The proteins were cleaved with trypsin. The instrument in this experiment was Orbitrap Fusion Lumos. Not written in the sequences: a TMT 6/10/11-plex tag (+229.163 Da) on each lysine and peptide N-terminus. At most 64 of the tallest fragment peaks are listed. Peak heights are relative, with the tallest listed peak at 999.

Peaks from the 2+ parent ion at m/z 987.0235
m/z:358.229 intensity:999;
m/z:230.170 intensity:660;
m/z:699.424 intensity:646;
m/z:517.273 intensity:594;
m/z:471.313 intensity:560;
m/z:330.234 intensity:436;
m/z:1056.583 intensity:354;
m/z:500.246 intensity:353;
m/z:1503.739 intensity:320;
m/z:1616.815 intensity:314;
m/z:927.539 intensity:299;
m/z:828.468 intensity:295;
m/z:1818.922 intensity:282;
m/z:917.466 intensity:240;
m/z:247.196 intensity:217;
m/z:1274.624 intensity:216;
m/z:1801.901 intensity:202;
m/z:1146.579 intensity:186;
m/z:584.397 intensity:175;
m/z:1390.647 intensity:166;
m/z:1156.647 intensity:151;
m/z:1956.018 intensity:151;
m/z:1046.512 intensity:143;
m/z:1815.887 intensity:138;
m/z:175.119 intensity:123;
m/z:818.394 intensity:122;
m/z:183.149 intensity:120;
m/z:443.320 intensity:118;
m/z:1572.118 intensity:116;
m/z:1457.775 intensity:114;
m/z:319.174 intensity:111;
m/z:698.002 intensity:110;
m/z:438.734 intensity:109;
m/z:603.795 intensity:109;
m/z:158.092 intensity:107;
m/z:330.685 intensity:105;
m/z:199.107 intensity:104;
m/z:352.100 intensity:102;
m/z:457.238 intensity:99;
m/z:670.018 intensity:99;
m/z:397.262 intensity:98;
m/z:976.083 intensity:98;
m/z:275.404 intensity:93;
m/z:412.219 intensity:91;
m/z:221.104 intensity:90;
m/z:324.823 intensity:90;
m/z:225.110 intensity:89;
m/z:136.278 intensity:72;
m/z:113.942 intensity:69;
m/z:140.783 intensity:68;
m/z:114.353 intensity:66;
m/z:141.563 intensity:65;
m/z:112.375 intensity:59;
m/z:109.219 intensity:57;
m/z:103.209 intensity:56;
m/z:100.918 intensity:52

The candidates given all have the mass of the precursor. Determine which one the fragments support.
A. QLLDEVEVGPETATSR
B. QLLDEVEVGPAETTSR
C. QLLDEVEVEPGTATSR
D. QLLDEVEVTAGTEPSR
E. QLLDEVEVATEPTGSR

QLLDEVEVATEPTGSR, candidate E. Matched b and y ions: 12 for A, 12 for B, 12 for C, 12 for D and 14 for E.

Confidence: very strong
Matched peaks:
m/z 358.229: b1+
m/z 230.170: intact tag
m/z 699.424: b4+
m/z 517.273: y5+
m/z 471.313: b2+
m/z 330.234: a1+
m/z 1056.583: b7+
m/z 500.246: y5-NH3+
m/z 927.539: b6+
m/z 828.468: b5+
m/z 917.466: y9+
m/z 1274.624: y12+
m/z 584.397: b3+
m/z 1046.512: y10+
m/z 175.119: y1+
m/z 818.394: y8+
m/z 443.320: a2+
m/z 319.174: y3+
m/z 158.092: y1-NH3+
m/z 199.107: internal PT